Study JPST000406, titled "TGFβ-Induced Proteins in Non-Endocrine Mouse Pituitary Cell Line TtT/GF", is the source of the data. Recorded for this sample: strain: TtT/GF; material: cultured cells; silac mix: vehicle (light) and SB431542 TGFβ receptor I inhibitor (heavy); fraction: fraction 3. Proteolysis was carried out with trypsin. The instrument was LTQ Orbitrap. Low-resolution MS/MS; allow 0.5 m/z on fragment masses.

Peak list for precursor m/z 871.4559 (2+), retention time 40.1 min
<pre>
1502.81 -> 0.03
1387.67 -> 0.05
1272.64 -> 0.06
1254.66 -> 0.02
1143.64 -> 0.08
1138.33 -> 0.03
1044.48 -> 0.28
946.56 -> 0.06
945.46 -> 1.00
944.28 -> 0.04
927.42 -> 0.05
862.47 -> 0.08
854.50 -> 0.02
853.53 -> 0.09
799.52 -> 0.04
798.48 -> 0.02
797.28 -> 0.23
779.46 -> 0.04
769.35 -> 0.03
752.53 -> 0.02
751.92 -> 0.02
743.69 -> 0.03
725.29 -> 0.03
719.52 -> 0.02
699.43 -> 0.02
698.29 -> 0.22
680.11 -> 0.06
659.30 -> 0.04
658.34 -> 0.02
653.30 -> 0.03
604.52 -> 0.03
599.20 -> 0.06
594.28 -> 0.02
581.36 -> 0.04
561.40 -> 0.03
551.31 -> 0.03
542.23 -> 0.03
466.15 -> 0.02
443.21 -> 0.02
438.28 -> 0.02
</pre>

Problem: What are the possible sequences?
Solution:
* VGVVDEVVPEDQVHSK[Label:13C(6)] [almost certain, 99%]

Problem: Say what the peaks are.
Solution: 604.52 = y5+; 945.46 = y8+; 1044.48 = y9+; 1143.64 = y10+; 1272.64 = y11+; 1387.67 = y12+; 599.20 = b6+; 698.29 = b7+; 797.28 = b8+; 1502.81 = b14+; 927.42 = y8-H2O+; 1254.66 = y11-H2O+; 581.36 = b6-H2O+; 779.46 = b8-H2O+; 769.35 = a8+; 862.47 = precursor-H2O++; 699.43 = b7+ isotope; 798.48 = b8+ isotope; 946.56 = y8+ isotope

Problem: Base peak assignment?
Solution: The ion y8+ accounts for m/z 945.46: the last 8 residues (PEDQVHSK), charge 1+.

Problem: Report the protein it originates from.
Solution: Enoyl-CoA delta isomerase 1, mitochondrial (Eci1, P42125), residues 207 to 222.

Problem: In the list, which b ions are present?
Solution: b6, b7, b8 and b14.

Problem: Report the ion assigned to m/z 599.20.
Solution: The ion b6+ accounts for m/z 599.20: the first 6 residues (VGVVDE), charge 1+.